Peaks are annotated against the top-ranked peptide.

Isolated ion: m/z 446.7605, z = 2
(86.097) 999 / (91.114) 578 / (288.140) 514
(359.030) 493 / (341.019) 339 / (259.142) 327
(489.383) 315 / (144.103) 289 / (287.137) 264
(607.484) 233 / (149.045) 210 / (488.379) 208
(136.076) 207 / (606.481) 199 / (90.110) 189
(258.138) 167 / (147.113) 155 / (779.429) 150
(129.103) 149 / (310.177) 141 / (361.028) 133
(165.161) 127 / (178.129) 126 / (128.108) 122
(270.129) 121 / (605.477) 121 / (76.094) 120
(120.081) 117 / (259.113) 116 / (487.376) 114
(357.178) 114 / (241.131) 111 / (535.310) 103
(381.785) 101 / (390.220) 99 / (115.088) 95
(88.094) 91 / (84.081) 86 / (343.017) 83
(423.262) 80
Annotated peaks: y1 +K = 147.113, y2 +Y = 310.177, y3 +I = 423.262, y6 +NEL = 779.429, y6^2 = 390.220, b3 +LNE = 357.178, y1-H2O = 129.103, imm(K-NH3) = 84.081, imm(L/I) = 86.097, imm(Y) = 136.076
Peptide call: LNELIYK
Match confidence: probable, 90%
Molecular formula: C42H69N9O12; Backbone bonds with an ion: 5 of 6; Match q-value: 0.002; Observed mass: 891.506 Da; Order not fixed by the main ion series: N2-E3

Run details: Experimental condition: organism: mouse cecal microbiota; treatment: 100% U-13C glucose labelling; medium: deoxygenated M9 medium with 0.3 g/L sodium thioglycolate; setting: anaerobic incubation. The peptides come from proteins digested with trypsin. The measurements used Orbitrap Fusion Lumos as the mass spectrometer and HCD for fragmentation.